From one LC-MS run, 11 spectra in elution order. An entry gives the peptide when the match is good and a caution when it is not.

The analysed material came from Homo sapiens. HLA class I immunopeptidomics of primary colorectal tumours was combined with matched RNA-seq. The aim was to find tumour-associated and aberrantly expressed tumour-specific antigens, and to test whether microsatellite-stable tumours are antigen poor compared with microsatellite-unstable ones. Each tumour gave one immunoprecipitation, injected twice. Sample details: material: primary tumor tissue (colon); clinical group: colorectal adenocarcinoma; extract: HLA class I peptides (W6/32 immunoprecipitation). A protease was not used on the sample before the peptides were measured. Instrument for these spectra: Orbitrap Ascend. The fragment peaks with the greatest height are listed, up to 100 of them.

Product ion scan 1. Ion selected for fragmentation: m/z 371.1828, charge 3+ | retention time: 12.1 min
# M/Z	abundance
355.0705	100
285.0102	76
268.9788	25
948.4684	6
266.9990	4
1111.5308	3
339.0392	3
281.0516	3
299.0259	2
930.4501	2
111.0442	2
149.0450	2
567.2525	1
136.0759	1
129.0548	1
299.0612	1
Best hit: RKMENRDY
Probability correct: 90%
Matched peaks: 567.2525: y4, 930.4501: b7, 1111.5308: precursor, 136.0759: imm(Y)

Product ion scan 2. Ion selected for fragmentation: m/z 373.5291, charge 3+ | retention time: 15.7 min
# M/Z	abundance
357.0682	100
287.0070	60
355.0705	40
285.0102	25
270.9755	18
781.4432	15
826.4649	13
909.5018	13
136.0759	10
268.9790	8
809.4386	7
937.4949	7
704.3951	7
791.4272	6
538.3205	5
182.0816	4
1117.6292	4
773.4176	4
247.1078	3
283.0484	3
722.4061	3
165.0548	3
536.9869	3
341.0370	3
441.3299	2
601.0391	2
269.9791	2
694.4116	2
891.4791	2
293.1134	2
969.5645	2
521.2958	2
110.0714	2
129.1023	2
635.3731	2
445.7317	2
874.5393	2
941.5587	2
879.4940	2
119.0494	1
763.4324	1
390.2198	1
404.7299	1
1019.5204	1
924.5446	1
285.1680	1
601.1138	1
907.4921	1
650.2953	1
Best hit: RQPRPSSQY
Probability correct: 90%
Matched peaks: 182.0816: y1, 285.1680: b2, 538.3205: b4, 635.3731: b5, 722.4061: b6, 809.4386: b7, 937.4949: b8, 293.1134: y2-NH3, 521.2958: b4-NH3, 704.3951: b6-H2O, 791.4272: b7-H2O, 694.4116: a6, 781.4432: a7, 909.5018: a8, 136.0759: imm(Y)

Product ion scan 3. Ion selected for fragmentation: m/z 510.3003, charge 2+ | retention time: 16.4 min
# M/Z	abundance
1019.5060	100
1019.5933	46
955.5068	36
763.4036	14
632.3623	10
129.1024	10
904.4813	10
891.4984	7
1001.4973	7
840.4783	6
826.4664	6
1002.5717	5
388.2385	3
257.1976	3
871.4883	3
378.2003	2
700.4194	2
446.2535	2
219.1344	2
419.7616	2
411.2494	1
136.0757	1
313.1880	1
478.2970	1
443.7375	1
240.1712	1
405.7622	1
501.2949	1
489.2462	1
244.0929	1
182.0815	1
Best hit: KKMPSKTSL
Probability correct: 99%
Matched peaks: 219.1344: y2, 632.3623: y6, 763.4036: y7, 891.4984: y8, 446.2535: y8^2, 257.1976: b2, 388.2385: b3, 700.4194: b6, 240.1712: b2-NH3, 501.2949: precursor-H2O^2, 1019.5933: precursor

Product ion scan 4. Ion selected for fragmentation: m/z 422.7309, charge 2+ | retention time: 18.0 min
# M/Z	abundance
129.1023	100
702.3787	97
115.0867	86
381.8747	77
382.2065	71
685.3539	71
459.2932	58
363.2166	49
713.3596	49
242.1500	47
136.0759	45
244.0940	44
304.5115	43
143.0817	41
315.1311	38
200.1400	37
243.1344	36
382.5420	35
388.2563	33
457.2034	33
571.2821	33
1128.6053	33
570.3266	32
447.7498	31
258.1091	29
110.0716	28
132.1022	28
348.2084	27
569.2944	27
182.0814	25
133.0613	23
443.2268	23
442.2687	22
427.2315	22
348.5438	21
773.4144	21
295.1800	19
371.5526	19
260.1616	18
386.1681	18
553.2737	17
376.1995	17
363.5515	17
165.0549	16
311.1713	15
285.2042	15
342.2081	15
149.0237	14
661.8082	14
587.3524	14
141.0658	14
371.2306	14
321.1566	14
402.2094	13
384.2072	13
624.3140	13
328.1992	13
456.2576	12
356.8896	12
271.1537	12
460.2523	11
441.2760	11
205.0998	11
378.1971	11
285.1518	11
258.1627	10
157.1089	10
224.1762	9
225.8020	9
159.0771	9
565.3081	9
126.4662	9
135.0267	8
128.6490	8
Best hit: AADQAKQL
Probability correct: 99%
Matched peaks: 132.1022: y1, 260.1616: y2, 388.2563: y3, 459.2932: y4, 587.3524: y5, 702.3787: y6, 773.4144: y7, 143.0817: b2, 258.1091: b3, 386.1681: b4, 457.2034: b5, 713.3596: b7, 242.1500: y2-H2O, 243.1344: y2-NH3, 371.2306: y3-NH3, 442.2687: y4-NH3, 570.3266: y5-NH3, 685.3539: y6-NH3, 115.0867: a2, 315.1311: internal ADQ, 328.1992: internal QAK, 443.2268: internal DQAK, 456.2576: internal QAKQ

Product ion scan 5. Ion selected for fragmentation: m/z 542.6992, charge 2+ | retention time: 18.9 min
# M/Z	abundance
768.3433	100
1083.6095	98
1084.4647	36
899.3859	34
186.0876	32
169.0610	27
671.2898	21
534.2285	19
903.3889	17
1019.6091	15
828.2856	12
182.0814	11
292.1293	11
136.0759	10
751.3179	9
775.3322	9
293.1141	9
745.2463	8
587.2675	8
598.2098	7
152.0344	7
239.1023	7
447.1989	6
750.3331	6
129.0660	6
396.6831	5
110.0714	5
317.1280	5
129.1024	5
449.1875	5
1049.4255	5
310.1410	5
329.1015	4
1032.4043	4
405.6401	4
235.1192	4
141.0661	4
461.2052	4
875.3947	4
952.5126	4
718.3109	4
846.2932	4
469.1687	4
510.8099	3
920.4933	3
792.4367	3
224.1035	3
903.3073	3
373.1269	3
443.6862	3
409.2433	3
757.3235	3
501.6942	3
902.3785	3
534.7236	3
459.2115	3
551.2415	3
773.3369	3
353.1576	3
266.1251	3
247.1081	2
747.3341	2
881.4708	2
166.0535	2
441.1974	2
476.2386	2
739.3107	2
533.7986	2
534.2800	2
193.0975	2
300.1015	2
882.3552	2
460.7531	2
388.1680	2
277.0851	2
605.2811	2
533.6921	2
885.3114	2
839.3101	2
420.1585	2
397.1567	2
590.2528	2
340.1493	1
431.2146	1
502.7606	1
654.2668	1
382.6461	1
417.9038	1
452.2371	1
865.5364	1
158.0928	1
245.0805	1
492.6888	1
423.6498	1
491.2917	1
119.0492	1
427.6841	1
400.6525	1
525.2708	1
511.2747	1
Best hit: HTDDEM(+15.99)TGY
Probability correct: 80%
Lower-ranked matches: HDTDEM(+15.99)TGY (10%)
These differ by one swap of neighbours.
Matched peaks (top candidate): 182.0814: y1, 239.1023: y2, 340.1493: y3, 469.1687: b4, 598.2098: b5, 745.2463: b6, 373.1269: b6^2, 846.2932: b7, 423.6498: b7^2, 903.3073: b8, 828.2856: b7-H2O, 839.3101: b8-CH4SO, 885.3114: b8-H2O, 533.6921: precursor-H2O^2, 110.0714: imm(H), 136.0759: imm(Y)
Apparently also in the isolation window: GQMPHSHQY (2+, m/z 542.74): 186.0876: b2, 310.1410: y2, 317.1280: b3, 447.1989: y3, 534.2285: y4, 551.2415: b5, 671.2898: y5, 768.3433: y6, 775.3322: b7, 899.3859: y7, 903.3889: b8

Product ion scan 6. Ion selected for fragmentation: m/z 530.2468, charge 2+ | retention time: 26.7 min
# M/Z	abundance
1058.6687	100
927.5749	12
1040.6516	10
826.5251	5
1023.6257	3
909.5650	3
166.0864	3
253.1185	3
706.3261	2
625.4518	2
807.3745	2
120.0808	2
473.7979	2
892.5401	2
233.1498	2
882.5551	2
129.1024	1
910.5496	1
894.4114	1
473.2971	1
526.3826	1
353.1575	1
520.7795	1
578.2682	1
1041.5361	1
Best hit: SQHPQQTSF
Probability correct: 90%
Matched peaks: 166.0864: y1, 253.1185: y2, 353.1575: b3, 578.2682: b5, 706.3261: b6, 807.3745: b7, 894.4114: b8, 120.0808: imm(F)
Apparently also in the isolation window: RKIKVSNTL (2+, m/z 529.84): 233.1498: y2, 526.3826: b4, 625.4518: b5, 826.5251: b7, 927.5749: b8

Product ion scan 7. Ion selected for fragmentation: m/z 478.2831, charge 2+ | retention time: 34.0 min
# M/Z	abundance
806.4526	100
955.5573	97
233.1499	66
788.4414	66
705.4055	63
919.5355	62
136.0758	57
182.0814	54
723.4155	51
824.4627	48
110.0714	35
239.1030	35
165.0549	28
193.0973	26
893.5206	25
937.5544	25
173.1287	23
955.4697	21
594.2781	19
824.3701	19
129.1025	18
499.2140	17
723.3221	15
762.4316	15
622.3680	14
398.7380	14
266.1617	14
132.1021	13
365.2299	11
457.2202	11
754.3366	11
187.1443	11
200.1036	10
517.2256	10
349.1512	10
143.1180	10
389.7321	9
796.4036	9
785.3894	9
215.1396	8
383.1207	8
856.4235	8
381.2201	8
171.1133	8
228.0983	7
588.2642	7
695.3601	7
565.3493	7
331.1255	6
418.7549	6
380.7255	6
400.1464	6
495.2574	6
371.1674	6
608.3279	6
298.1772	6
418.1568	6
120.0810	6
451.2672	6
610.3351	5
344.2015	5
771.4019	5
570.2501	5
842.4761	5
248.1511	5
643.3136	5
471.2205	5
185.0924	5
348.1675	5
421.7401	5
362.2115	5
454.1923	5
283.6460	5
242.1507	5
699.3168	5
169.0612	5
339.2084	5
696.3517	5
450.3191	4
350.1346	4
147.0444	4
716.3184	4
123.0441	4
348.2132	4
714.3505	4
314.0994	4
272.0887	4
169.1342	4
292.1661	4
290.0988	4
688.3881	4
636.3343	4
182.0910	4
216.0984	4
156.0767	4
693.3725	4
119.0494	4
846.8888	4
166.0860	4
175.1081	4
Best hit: HKVISGTTL
Probability correct: 99%
Matched peaks: 132.1021: y1, 233.1499: y2, 266.1617: b2, 365.2299: b3, 565.3493: b5, 622.3680: b6, 723.4155: b7, 362.2115: b7^2, 824.4627: b8, 215.1396: y2-H2O, 248.1511: b2-H2O, 705.4055: b7-H2O, 806.4526: b8-H2O, 955.5573: precursor, 110.0714: imm(H)
Apparently also in the isolation window: QSDSVAQGY (2+, m/z 477.71): 182.0814: y1, 216.0984: b2, 239.1030: y2, 331.1255: b3, 418.1568: b4, 517.2256: b5, 588.2642: b6, 716.3184: b7

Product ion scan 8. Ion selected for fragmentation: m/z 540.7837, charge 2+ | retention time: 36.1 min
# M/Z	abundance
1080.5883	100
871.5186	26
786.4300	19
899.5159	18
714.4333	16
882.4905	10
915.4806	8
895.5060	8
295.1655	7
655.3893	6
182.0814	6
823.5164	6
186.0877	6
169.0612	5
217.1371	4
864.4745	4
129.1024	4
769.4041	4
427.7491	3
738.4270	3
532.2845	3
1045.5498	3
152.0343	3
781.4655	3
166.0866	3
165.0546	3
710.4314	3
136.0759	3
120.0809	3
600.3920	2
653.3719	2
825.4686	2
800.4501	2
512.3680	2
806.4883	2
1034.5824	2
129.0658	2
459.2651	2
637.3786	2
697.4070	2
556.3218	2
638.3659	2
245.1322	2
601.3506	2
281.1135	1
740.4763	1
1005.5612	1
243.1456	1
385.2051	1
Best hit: KKVVSEEDF
Probability correct: 85%
Matched peaks: 166.0866: y1, 281.1135: y2, 800.4501: b7, 915.4806: b8, 120.0809: imm(F)
Apparently also in the isolation window: GQNKKVMIY (2+, m/z 540.80): 182.0814: y1, 186.0877: b2, 295.1655: y2, 556.3218: b5, 653.3719: y5, 655.3893: b6, 781.4655: y6, 786.4300: b7, 895.5060: y7, 899.5159: b8

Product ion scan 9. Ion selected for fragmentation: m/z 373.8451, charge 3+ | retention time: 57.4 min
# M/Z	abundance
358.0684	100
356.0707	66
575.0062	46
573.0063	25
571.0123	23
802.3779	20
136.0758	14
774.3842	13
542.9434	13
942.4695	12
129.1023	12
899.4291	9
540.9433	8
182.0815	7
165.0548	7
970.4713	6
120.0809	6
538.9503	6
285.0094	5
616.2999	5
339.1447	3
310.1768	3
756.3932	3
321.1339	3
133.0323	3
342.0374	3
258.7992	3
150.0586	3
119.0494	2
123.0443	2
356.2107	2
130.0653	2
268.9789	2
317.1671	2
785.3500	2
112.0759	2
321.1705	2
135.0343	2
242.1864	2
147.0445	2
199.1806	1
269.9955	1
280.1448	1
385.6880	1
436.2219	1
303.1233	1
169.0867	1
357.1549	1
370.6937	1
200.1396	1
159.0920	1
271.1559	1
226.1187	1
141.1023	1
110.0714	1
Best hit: MRRDGWPAM
Probability correct: 90%
Matched peaks: 150.0586: y1, 280.1448: b4^2, 616.2999: b5, 802.3779: b6, 899.4291: b7, 970.4713: b8, 785.3500: b6-NH3, 774.3842: a6, 942.4695: a8, 159.0920: imm(W)

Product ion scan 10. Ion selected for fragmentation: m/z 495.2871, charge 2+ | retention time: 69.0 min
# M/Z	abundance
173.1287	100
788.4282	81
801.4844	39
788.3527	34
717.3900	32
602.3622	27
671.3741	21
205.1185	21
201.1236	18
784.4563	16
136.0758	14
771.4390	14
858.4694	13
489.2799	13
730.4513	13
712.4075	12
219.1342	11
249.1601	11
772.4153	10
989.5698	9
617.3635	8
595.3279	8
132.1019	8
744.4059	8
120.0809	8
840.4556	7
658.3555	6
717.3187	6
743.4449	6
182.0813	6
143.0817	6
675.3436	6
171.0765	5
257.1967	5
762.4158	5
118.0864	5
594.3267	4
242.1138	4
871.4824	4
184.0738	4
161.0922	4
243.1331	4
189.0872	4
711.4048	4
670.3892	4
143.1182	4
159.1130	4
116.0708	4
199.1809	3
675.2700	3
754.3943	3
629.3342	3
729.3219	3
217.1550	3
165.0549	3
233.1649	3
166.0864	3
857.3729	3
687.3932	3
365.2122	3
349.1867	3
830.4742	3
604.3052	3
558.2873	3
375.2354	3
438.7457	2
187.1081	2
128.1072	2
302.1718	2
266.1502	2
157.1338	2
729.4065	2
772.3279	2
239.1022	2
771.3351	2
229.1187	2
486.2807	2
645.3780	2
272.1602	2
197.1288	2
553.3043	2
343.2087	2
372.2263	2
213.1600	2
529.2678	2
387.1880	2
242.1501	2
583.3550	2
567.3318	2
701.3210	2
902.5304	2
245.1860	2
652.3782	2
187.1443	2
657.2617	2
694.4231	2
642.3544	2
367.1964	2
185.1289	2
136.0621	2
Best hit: STAIREISL
Probability correct: 99%
Matched peaks: 132.1019: y1, 219.1342: y2, 617.3635: y5, 730.4513: y6, 801.4844: y7, 902.5304: y8, 189.0872: b2, 658.3555: b6, 771.4390: b7, 858.4694: b8, 201.1236: y2-H2O, 784.4563: y7-NH3, 171.0765: b2-H2O, 242.1138: b3-H2O, 840.4556: b8-H2O, 161.0922: a2, 743.4449: a7, 830.4742: a8, 486.2807: precursor-H2O^2, 989.5698: precursor

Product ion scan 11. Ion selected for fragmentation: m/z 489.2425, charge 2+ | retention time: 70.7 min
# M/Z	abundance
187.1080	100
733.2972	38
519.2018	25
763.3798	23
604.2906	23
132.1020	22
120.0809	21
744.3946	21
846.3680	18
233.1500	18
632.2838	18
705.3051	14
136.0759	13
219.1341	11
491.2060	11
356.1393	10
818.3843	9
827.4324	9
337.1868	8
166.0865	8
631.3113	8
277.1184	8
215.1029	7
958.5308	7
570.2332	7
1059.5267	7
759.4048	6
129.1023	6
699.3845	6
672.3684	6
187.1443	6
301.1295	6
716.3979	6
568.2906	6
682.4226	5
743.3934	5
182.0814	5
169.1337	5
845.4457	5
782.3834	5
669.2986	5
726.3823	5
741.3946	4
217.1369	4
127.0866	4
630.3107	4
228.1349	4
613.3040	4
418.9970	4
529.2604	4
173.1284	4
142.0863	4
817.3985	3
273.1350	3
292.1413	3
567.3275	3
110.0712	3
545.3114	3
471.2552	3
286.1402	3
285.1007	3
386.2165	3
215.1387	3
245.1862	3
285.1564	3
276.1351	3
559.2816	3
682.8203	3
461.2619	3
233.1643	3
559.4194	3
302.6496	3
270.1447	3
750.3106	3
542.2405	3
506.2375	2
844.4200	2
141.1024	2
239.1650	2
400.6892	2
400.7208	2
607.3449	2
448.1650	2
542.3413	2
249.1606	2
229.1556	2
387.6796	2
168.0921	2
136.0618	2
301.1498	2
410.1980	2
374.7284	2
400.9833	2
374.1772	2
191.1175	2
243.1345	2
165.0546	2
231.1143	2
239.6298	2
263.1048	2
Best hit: DVAM(+15.99)HYIL
Probability correct: 99%
Matched peaks: 132.1020: y1, 245.1862: y2, 545.3114: y4, 763.3798: y6, 215.1029: b2, 286.1402: b3, 570.2332: b5, 733.2972: b6, 699.3845: y6-CH4SO, 506.2375: b5-CH4SO, 669.2986: b6-CH4SO, 782.3834: b7-CH4SO, 187.1080: a2, 542.2405: a5, 705.3051: a6, 356.1393: internal AM(+15.99)H, 448.1650: internal M(+15.99)HY, 519.2018: internal AM(+15.99)HY, 110.0712: imm(H), 136.0759: imm(Y)